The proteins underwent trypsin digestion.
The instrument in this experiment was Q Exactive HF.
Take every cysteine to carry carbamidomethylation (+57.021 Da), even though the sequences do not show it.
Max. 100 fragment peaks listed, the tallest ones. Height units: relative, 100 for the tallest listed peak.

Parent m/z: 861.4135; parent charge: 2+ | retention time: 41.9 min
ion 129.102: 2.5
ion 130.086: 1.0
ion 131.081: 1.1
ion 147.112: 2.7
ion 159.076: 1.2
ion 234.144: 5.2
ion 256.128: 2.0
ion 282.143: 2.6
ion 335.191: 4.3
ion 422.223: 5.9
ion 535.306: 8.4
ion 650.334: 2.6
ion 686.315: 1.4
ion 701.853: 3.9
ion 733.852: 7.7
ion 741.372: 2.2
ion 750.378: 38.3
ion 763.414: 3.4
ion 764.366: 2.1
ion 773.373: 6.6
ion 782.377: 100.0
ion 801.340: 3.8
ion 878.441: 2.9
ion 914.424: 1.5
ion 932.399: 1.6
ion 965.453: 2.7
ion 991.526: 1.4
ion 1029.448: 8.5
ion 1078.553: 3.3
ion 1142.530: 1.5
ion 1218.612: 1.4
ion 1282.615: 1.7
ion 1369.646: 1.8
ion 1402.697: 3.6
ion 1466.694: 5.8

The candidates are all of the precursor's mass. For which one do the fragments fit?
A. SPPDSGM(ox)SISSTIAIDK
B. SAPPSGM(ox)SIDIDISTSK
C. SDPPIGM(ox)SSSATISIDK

B; SAPPSGM(ox)SIDIDISTSK. Matched b and y ions: 2 for A, 17 for B and 2 for C.

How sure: very high
Marked peaks: [(129.102, "y1-H2O"), (130.086, "y1-NH3"), (131.081, "a2"), (147.112, "y1"), (159.076, "b2"), (234.144, "y2"), (256.128, "b3"), (282.143, "int(PPS)"), (335.191, "y3"), (422.223, "y4"), (535.306, "y5"), (650.334, "y6"), (701.853, "y14-CH4SO²⁺"), (733.852, "y14²⁺"), (750.378, "y15-CH4SO²⁺"), (763.414, "y7"), (773.373, "y15-H2O²⁺"), (782.377, "y15²⁺"), (878.441, "y8"), (991.526, "y9"), (1078.553, "y10"), (1218.612, "y12-CH4SO"), (1282.615, "y12"), (1369.646, "y13"), (1402.697, "y14-CH4SO"), (1466.694, "y14")]